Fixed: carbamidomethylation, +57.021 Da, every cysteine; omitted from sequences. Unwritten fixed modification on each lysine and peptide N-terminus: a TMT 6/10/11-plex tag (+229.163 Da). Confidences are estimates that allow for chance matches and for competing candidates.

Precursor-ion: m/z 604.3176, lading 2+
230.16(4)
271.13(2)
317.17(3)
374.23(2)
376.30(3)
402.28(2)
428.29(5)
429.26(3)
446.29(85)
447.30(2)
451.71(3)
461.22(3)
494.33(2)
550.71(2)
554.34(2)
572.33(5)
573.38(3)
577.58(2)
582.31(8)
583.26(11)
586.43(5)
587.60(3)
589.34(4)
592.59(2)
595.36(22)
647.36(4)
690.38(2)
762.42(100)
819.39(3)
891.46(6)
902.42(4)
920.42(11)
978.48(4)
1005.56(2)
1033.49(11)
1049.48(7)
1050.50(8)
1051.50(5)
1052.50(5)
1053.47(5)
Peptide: SGSWDGTLR, near certain, 99%
Modifications: only the fixed ones | Precursor error: +0.9 ppm | Matched intensity: 72% | From protein: Small ribosomal subunit protein RACK1 (RACK1, P63244) | Position in protein: 80-88
Assigned peaks: {"y4": 446.29, "y8": 891.46, "b1 +S": 317.17, "b2 +G": 374.23, "b3 +S": 461.22, "b4 +W": 647.36, "b5 +D": 762.42, "b6 +G": 819.39, "b7 +T": 920.42, "b8 +L": 1033.49, "y2-NH3": 271.13, "y4-H2O": 428.29, "b7-H2O": 902.42, "precursor-H2O(2+)": 595.36, "y4 isotope": 447.30}

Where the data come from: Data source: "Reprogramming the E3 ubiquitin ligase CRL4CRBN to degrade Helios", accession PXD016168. The sample originates from Homo sapiens. Sample conditions: run type: fraction series; strain: Jurkat; material: cells; health: T-cell acute lymphoblastic leukemia cell line; time: 4 hours; tmt channels: vehicle (DMSO) x3, ALV1 1 µM, ALV2 1 µM; fraction: 4. The peptides result from digestion with trypsin. MS/MS on Orbitrap Fusion Lumos, fragmentation by CID. Expect fragment mass errors of up to 0.5 m/z.